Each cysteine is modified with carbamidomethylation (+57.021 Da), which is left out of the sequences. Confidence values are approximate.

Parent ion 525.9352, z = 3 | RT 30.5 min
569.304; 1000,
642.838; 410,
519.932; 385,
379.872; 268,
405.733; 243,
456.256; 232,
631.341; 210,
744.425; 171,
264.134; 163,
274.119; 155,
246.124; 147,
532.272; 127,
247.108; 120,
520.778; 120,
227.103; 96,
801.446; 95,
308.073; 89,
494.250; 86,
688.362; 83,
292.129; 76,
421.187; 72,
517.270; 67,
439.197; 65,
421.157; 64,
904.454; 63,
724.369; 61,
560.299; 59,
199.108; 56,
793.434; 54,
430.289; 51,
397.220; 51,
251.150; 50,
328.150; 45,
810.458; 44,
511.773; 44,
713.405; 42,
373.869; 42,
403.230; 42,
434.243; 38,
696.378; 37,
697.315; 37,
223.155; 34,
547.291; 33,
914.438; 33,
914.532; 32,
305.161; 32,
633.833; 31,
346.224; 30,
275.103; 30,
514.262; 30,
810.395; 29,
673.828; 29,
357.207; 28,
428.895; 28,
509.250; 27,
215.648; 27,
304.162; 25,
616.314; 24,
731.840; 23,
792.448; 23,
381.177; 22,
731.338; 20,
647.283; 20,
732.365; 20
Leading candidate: QYFPETPPADRVR (high)
PTMs: none | Molecular formula: C71H106N20O21 | Matched intensity: 67% | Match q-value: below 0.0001 | Precursor neutral mass: 1574.784 Da | Stretches of unproven order: P8-D10, R11-R13
Explained peaks:
| m/z | ion |
|---|---|
| 199.108 | internal-TP |
| 215.648 | y3++ |
| 227.103 | internal-PE |
| 264.134 | a2+ |
| 274.119 | b2-H2O+ |
| 275.103 | b2-NH3+ |
| 292.129 | b2+ |
| 328.150 | internal-PET |
| 357.207 | y6++ |
| 379.872 | y10+++ |
| 381.177 | internal-PPAD |
| 397.220 | y7-NH3++ |
| 405.733 | y7++ |
| 421.187 | b3-H2O+ |
| 428.895 | y11+++ |
| 430.289 | y3+ |
| 439.197 | b3+ |
| 456.256 | y8++ |
| 511.773 | y9-H2O++ |
| 519.932 | precursor-H2O+++ |
| 520.778 | y9++ |
| 560.299 | y10-H2O++ |
| 569.304 | y10++ |
| 633.833 | y11-H2O++ |
| 642.838 | y11++ |
| 647.283 | b5-H2O+ |
| 696.378 | y6-NH3+ |
| 713.405 | y6+ |
| 724.369 | y12++ |
| 792.448 | y7-H2O+ |
| 793.434 | y7-NH3+ |
| 810.458 | y7+ |
Another precursor seems to contribute: M[Oxidation]CLVEVER/2 at m/z 526.25, with y2+ 304.162, b2+ 308.073, y3+ 403.230, b3+ 421.157, y4+ 532.272, y5+ 631.341, y6+ 744.425, y7+ 904.454

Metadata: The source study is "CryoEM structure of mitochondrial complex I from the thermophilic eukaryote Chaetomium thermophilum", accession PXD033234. The sample derives from Thermochaetoides thermophila. Conditions of this sample: material: purified mitochondrial complex I. Digestion enzyme: trypsin. Precursors were fragmented using HCD; instrument: Orbitrap Fusion Lumos.